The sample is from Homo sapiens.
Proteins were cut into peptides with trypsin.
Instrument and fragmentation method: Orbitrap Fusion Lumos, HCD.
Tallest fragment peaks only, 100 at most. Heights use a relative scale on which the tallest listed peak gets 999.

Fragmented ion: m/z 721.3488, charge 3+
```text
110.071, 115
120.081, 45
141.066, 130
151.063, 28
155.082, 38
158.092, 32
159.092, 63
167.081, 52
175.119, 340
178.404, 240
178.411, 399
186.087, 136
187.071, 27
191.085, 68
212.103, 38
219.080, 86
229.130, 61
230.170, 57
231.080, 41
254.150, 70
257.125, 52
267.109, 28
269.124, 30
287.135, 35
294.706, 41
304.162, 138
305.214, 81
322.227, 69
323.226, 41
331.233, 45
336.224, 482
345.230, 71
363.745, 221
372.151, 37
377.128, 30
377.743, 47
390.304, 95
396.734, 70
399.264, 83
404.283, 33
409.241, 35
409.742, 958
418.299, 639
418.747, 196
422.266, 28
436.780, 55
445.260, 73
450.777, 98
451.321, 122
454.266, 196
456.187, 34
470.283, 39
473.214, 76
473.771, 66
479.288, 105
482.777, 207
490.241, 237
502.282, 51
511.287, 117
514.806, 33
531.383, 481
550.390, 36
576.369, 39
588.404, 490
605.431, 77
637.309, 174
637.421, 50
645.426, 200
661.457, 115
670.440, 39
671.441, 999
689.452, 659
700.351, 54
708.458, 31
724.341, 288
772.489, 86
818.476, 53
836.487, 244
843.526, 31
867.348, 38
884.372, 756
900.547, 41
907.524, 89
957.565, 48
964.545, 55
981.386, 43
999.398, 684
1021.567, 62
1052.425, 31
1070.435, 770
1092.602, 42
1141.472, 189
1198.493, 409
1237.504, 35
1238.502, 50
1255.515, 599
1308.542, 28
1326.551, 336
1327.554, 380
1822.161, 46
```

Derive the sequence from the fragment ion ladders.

For precursor m/z 721.3488 and charge 3+: neutral mass 2161.025 Da.

y series (read from the C-terminus; start 19.018, water plus a proton):
y1 175.119: +156.101 = R
y2 304.162: +129.043 = E
y3 490.241: +186.079 = W
y4 637.309: +147.068 = F
y5 724.341: +87.032 = S
y6 884.372: +160.031 = C(+57.02)
y7 999.398: +115.026 = D
y8 1070.435: +71.037 = A
y9 1141.472: +71.037 = A
y10 1198.493: +57.021 = G
y11 1255.515: +57.022 = G
y12 1326.551: +71.036 = A
Whole peptide (MH+) minus the last y ion: 835.48 = unidentified residues

b series, reading in from the N-terminus, initial value a proton (1.007):
b1 418.299: +417.292 = L/I with the terminal +304.21
b2 531.383: +113.084 = L/I
b3 588.404: +57.021 = G
b4 689.452: +101.048 = T
b5 836.487: +147.035 = M(+15.99)
b6 907.524: +71.037 = A
b7 964.545: +57.021 = G
b8 1021.567: +57.022 = G
b9 1092.602: +71.035 = A

The match is the peptide [TMTpro]-LLGTM[Oxidation]AGGAADC[Carbamidomethyl]SFWER. Its calculated mass is 2161.026 Da. The masses do not tell L from I, so that choice is not read from the ladders.

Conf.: almost certain
Matched peaks: {"120.081": "F immonium", "158.092": "y1-NH3", "159.092": "W immonium", "175.119": "y1", "186.087": "int AGG", "187.071": "int AD", "191.085": "int M[Oxidation]A-CO", "219.080": "int M[Oxidation]A", "257.125": "int AGGA", "287.135": "y2-NH3", "304.162": "y2", "305.214": "cleaved tag", "390.304": "a1", "418.299": "b1", "473.214": "y3-NH3", "490.241": "y3", "531.383": "b2", "588.404": "b3", "637.309": "y4", "661.457": "a4", "671.441": "b4-H2O", "689.452": "b4", "724.341": "y5", "772.489": "b5-CH4SO", "818.476": "b5-H2O", "836.487": "b5", "843.526": "b6-CH4SO", "867.348": "y6-NH3", "884.372": "y6", "900.547": "b7-CH4SO", "907.524": "b6", "957.565": "b8-CH4SO", "964.545": "b7", "981.386": "y7-H2O", "999.398": "y7", "1021.567": "b8", "1052.425": "y8-H2O", "1070.435": "y8", "1092.602": "b9", "1141.472": "y9", "1198.493": "y10", "1237.504": "y11-H2O", "1238.502": "y11-H2O iso1", "1255.515": "y11", "1308.542": "y12-H2O", "1326.551": "y12", "1327.554": "y12 iso1"}